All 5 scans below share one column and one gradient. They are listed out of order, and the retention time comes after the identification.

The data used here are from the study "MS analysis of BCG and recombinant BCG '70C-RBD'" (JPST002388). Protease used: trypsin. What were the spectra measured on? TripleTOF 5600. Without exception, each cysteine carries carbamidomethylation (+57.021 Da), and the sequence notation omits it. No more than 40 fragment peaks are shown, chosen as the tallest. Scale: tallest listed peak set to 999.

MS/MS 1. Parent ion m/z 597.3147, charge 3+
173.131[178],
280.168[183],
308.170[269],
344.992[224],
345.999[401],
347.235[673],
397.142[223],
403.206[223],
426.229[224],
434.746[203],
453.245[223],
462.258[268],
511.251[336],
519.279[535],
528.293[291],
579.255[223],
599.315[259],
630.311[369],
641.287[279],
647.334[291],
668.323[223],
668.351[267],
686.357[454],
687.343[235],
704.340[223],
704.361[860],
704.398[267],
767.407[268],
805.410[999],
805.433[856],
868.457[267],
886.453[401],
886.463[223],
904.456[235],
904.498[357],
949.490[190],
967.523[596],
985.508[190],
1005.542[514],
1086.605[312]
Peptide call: QTLQGASVTVTGQGN(deam)SLK 0.95
Annotation:
173.131[178] (?),
280.168[183] (?),
308.170[269] (?),
344.992[224] (?),
345.999[401] (?),
347.235[673] (y(3)),
397.142[223] (?),
403.206[223] (y(8)++),
426.229[224] (?),
434.746[203] (?),
453.245[223] (b(4)-H2O),
462.258[268] (y(4)),
511.251[336] (b(5)-NH3),
519.279[535] (y(5)),
528.293[291] (?),
579.255[223] (?),
599.315[259] (b(6)),
630.311[369] (y(6)-NH3),
641.287[279] (?),
647.334[291] (y(6)),
668.323[223] (?),
668.351[267] (?),
686.357[454] (b(7)),
687.343[235] (y(7)-NH3),
704.340[223] (?),
704.361[860] (y(7)),
704.398[267] (?),
767.407[268] (b(8)-H2O),
805.410[999] (y(8)),
805.433[856] (?),
868.457[267] (b(9)-H2O),
886.453[401] (?),
886.463[223] (b(9)),
904.456[235] (?),
904.498[357] (?),
949.490[190] (?),
967.523[596] (b(10)-H2O),
985.508[190] (?),
1005.542[514] (?),
1086.605[312] (?)
Elution time: 18.1 minutes

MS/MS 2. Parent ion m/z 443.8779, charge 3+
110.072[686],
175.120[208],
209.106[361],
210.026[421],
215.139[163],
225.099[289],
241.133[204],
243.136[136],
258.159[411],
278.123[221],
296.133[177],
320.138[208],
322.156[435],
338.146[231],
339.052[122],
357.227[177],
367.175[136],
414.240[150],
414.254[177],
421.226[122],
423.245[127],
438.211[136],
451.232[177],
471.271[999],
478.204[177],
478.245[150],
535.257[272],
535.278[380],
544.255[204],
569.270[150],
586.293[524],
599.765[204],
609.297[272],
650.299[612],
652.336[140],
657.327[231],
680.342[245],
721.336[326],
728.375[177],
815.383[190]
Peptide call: LEAHSAAN(deam)GGVM(ox)R 0.99
Annotation:
110.072[686] (immonium H),
175.120[208] (y(1)),
209.106[361] (internal AH),
210.026[421] (?),
215.139[163] (a(2)),
225.099[289] (internal HS),
241.133[204] (?),
243.136[136] (b(2)),
258.159[411] (y(2)-CH4SO),
278.123[221] (?),
296.133[177] (?),
320.138[208] (internal EAH-H2O),
322.156[435] (y(2)),
338.146[231] (internal EAH),
339.052[122] (?),
357.227[177] (y(3)-CH4SO),
367.175[136] (internal AHSA),
414.240[150] (?),
414.254[177] (?),
421.226[122] (y(3)),
423.245[127] (?),
438.211[136] (precursor-NH3+++),
451.232[177] (b(4)),
471.271[999] (y(5)-CH4SO),
478.204[177] (?),
478.245[150] (y(4)),
535.257[272] (y(11)-H2O++),
535.278[380] (y(5)),
544.255[204] (y(11)++),
569.270[150] (?),
586.293[524] (?),
599.765[204] (y(12)-H2O++),
609.297[272] (b(6)),
650.299[612] (y(6)),
652.336[140] (?),
657.327[231] (?),
680.342[245] (b(7)),
721.336[326] (y(7)),
728.375[177] (y(8)-CH4SO),
815.383[190] (?)
Elution time: 9.7 minutes

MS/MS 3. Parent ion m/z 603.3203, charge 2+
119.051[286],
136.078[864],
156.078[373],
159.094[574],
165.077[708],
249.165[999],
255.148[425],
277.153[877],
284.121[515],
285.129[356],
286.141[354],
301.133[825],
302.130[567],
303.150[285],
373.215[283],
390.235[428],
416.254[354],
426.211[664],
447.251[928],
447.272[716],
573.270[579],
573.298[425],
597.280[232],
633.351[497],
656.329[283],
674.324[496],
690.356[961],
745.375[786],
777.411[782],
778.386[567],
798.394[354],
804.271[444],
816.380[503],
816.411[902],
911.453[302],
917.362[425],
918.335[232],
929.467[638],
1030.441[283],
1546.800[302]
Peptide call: YLLAATFGNVH 0.99
Annotation:
119.051[286] (?),
136.078[864] (immonium Y),
156.078[373] (y(1)),
159.094[574] (?),
165.077[708] (?),
249.165[999] (?),
255.148[425] (y(2)),
277.153[877] (b(2)),
284.121[515] (?),
285.129[356] (?),
286.141[354] (?),
301.133[825] (?),
302.130[567] (?),
303.150[285] (?),
373.215[283] (?),
390.235[428] (b(3)),
416.254[354] (?),
426.211[664] (y(4)),
447.251[928] (?),
447.272[716] (?),
573.270[579] (y(5)),
573.298[425] (?),
597.280[232] (?),
633.351[497] (b(6)),
656.329[283] (?),
674.324[496] (y(6)),
690.356[961] (?),
745.375[786] (y(7)),
777.411[782] (?),
778.386[567] (?),
798.394[354] (y(8)-H2O),
804.271[444] (?),
816.380[503] (?),
816.411[902] (y(8)),
911.453[302] (?),
917.362[425] (?),
918.335[232] (?),
929.467[638] (y(9)),
1030.441[283] (?),
1546.800[302] (?)
Elution time: 24.5 minutes

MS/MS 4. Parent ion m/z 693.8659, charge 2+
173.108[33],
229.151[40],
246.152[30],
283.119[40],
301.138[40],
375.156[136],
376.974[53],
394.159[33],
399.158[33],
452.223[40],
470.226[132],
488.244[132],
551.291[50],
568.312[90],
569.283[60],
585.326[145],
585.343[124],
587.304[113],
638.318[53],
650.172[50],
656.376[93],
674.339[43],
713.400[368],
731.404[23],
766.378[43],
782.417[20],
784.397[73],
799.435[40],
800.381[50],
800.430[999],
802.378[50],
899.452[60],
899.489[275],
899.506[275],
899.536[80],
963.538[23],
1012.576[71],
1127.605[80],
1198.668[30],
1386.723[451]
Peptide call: STADLVSGAPELAR 0.99
Annotation:
173.108[33] (?),
229.151[40] (?),
246.152[30] (y(2)),
283.119[40] (?),
301.138[40] (?),
375.156[136] (b(4)),
376.974[53] (?),
394.159[33] (?),
399.158[33] (?),
452.223[40] (?),
470.226[132] (b(5)-H2O),
488.244[132] (b(5)),
551.291[50] (?),
568.312[90] (y(5)-NH3),
569.283[60] (b(6)-H2O),
585.326[145] (?),
585.343[124] (y(5)),
587.304[113] (b(6)),
638.318[53] (?),
650.172[50] (?),
656.376[93] (y(6)),
674.339[43] (b(7)),
713.400[368] (y(7)),
731.404[23] (?),
766.378[43] (?),
782.417[20] (y(8)-H2O),
784.397[73] (b(9)-H2O),
799.435[40] (?),
800.381[50] (?),
800.430[999] (y(8)),
802.378[50] (?),
899.452[60] (b(10)),
899.489[275] (y(9)),
899.506[275] (?),
899.536[80] (?),
963.538[23] (?),
1012.576[71] (y(10)),
1127.605[80] (y(11)),
1198.668[30] (y(12)),
1386.723[451] (precursor)
Elution time: 20.1 minutes

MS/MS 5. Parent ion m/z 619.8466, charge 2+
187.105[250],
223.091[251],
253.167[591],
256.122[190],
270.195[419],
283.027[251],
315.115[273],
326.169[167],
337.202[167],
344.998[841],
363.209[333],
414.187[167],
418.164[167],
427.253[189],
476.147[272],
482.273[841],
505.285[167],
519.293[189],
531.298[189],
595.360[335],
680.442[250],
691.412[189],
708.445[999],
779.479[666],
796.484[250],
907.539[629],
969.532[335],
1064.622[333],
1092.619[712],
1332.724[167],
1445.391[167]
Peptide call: LRPDILAQGQQ 0.99
Annotation:
187.105[250] (?),
223.091[251] (?),
253.167[591] (b(2)-NH3),
256.122[190] (?),
270.195[419] (b(2)),
283.027[251] (?),
315.115[273] (?),
326.169[167] (internal PDI),
337.202[167] (?),
344.998[841] (?),
363.209[333] (?),
414.187[167] (?),
418.164[167] (?),
427.253[189] (?),
476.147[272] (?),
482.273[841] (b(4)),
505.285[167] (?),
519.293[189] (?),
531.298[189] (?),
595.360[335] (b(5)),
680.442[250] (?),
691.412[189] (b(6)-NH3),
708.445[999] (b(6)),
779.479[666] (b(7)),
796.484[250] (?),
907.539[629] (b(8)),
969.532[335] (?),
1064.622[333] (a(10)),
1092.619[712] (b(10)),
1332.724[167] (?),
1445.391[167] (?)
Elution time: 18.3 minutes